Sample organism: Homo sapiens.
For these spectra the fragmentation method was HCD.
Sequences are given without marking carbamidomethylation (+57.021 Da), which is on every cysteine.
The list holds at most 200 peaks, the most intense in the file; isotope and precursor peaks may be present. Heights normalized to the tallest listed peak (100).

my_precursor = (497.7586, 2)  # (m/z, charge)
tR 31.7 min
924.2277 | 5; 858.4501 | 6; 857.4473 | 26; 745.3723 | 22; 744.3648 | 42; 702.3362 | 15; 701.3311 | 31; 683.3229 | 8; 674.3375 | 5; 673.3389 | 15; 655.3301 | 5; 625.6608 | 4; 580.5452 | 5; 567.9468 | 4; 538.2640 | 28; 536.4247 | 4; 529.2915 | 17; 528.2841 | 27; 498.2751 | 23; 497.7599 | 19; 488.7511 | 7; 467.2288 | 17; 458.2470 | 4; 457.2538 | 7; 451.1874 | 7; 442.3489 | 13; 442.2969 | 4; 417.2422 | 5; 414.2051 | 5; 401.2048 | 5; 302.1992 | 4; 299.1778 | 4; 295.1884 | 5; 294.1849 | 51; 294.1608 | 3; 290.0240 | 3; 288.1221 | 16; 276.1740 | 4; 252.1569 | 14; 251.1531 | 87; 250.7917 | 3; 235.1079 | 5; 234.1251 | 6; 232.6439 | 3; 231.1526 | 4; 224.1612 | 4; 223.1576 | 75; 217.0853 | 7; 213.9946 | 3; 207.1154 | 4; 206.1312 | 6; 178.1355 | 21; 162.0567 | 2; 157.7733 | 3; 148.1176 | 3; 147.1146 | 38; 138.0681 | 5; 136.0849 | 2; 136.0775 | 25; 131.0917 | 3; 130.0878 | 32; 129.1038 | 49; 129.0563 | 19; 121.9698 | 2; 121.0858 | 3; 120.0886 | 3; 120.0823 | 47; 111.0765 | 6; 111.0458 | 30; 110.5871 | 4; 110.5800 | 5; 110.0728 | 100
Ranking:
#1 HLTDAYFK, 0.90
#2 HIAHEPYK, 0.10
Mods: none
Calculated monoisotopic mass: 993.4920 Da
Backbone bonds with an ion: 6 of 7
Measured neutral mass: 993.503 Da
Fragment annotation for the first candidate: {"110.07": "immonium H", "251.15": "b2", "223.16": "a2", "294.18": "y2", "129.10": "y1-H2O", "120.08": "immonium F", "744.36": "y6", "147.11": "y1", "130.09": "y1-NH3", "701.33": "b6", "538.26": "b5", "528.28": "y4", "857.45": "y7", "136.08": "immonium Y", "745.37": "y6 iso1", "497.76": "precursor++", "467.23": "b4", "529.29": "y4 iso1", "288.12": "int. TDA", "702.34": "b6 iso1", "673.34": "a6", "252.16": "b2 iso1", "683.32": "b6-H2O", "451.19": "int. TDAY", "488.75": "precursor-H2O++", "457.25": "y3", "217.09": "int. TD", "858.45": "y7 iso1", "295.19": "y2 iso1", "674.34": "a6 iso1", "401.20": "int. LTDA", "235.11": "int. AY", "276.17": "y2-H2O", "207.12": "int. AY-CO", "224.16": "a2 iso1", "131.09": "y1-NH3 iso1", "148.12": "y1 iso1", "121.09": "immonium F iso1"}